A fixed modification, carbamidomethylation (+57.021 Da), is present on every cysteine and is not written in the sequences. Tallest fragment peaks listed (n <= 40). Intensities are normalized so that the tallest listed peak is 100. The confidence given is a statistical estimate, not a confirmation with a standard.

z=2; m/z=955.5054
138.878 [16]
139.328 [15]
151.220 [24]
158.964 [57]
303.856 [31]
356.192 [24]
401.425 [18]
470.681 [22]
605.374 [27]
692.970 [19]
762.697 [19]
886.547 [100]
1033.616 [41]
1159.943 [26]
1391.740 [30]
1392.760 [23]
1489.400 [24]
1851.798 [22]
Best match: VAQGVGM(ox)AM(ox)FPIAFGIIR, 0.60
Peak identities: 605.37 (y5+) | 886.55 (y8+) | 1033.62 (y9+) | 356.19 (b4+)

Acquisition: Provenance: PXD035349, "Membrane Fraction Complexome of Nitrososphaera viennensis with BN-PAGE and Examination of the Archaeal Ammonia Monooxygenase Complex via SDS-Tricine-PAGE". Sample origin: Nitrososphaera viennensis EN76. Digested with trypsin. The peptides were measured on Q Exactive HF. Peaks come from MaxQuant's processed lists, in which most multiply charged fragments are given as 1+.